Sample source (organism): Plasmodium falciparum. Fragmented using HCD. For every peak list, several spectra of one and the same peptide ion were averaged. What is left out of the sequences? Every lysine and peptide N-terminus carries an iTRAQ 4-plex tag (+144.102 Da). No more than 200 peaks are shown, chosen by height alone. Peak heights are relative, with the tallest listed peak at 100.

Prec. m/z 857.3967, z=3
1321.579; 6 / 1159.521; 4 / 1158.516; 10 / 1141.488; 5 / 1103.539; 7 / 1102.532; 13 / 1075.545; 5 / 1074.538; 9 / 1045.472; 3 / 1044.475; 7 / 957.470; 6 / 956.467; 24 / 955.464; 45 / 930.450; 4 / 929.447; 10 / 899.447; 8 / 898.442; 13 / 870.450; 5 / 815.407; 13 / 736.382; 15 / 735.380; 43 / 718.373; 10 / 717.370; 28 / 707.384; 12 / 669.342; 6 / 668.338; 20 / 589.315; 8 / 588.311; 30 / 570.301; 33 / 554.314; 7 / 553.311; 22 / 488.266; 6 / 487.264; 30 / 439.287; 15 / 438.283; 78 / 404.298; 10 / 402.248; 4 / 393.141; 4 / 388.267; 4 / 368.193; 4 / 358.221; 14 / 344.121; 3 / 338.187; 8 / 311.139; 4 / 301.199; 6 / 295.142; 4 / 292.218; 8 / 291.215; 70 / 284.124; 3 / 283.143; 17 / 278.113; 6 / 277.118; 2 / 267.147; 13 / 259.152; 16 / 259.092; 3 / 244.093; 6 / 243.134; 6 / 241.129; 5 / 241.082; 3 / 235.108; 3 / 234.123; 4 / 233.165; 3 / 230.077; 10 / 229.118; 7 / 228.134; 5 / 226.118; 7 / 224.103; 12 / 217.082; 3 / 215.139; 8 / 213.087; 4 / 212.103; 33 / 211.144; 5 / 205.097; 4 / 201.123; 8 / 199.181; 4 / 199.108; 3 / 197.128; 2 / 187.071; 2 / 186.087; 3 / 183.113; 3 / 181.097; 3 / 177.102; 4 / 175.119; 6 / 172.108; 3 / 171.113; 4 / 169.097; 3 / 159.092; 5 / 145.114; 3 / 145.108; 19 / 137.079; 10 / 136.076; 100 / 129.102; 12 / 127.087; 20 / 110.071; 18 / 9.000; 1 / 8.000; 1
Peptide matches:
1) NVETFYGFFYNDNFDDFK (very strong)
PTMs: only the fixed ones
Chemical formula: C117[13C]6H160N24[15N]2O35
Monoisotopic mass: 2569.1681 Da
Bonds covered: 17 of 17
Peak annotations:
ion	m/z
imm Y	136.076
imm Y M+1	137.079
intact tag	145.108
internal-GF-CO	177.102
internal-VE-CO	201.123
internal-GF	205.097
internal-VE	229.118
internal-ND	230.077
b1+	259.152
internal-FF-CO	267.147
internal-YN	278.113
internal-FY-CO	283.143
y1+	291.215
y1+ M+1	292.218
internal-FF	295.142
internal-FY	311.139
internal-NDN	344.121
b2+	358.221
internal-YND	393.141
y2+	438.283
y2+ M+1	439.287
b3+	487.264
b3+ M+1	488.266
y3+	553.311
y3+ M+1	554.314
b4-H2O+	570.301
b4+	588.311
b4+ M+1	589.315
y4+	668.338
y4+ M+1	669.342
a5+	707.384
b5-H2O+	717.370
b5-H2O+ M+1	718.373
b5+	735.380
b5+ M+1	736.382
y5+	815.407
a6+	870.450
b6+	898.442
b6+ M+1	899.447
y6+	929.447
y6+ M+1	930.450
b7+	955.464
b7+ M+1	956.467
b7+ M+2	957.470
y7+	1044.475
y7+ M+1	1045.472
a8+	1074.538
a8+ M+1	1075.545
b8+	1102.532
b8+ M+1	1103.539
y8-NH3+	1141.488
y8+	1158.516
y8+ M+1	1159.521
y9+	1321.579